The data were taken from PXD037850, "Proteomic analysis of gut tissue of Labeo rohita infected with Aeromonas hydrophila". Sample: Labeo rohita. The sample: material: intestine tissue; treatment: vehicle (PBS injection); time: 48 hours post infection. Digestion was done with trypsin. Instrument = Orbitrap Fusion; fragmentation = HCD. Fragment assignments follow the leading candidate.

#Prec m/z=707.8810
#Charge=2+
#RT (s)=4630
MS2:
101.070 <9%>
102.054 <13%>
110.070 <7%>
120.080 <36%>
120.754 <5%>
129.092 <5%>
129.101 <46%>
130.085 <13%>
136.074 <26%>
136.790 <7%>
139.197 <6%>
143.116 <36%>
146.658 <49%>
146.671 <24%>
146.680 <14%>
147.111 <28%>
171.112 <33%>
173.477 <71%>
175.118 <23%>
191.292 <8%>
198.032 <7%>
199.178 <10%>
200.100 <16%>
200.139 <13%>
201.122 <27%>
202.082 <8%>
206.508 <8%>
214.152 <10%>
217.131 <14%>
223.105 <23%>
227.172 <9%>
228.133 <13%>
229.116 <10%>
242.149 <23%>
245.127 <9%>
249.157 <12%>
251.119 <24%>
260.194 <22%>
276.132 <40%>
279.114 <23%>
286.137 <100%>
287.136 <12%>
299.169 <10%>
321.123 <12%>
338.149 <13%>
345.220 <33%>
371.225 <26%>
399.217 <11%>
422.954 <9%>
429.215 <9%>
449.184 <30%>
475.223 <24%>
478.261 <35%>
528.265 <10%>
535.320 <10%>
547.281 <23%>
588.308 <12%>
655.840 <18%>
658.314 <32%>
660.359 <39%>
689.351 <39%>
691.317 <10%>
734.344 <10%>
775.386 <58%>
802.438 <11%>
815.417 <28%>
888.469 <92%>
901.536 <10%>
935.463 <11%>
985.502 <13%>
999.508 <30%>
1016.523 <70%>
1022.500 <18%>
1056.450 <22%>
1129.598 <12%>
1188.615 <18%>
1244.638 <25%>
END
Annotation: 101.070 is imm. Q | 143.116 is a2 | 171.112 is b2 | 175.118 is y1 | 286.137 is b3 | 345.220 is y3 | 371.225 is a4 | 399.217 is b4 | 547.281 is y5 | 660.359 is y6 | 775.386 is y7 | 888.469 is y8 | 999.508 is y9-17 | 1016.523 is y9 | 1129.598 is y10 | 1244.638 is y11
Likeliest peptide: VADLQLDLSDGLR - 0.99
PTMs: none | Explained intensity: 36% | Cleavages seen: 9 of 12 | Precursor neutral mass: 1413.747 Da | Order not shown by the fragments: V1-A2, S9-D10, G11-L12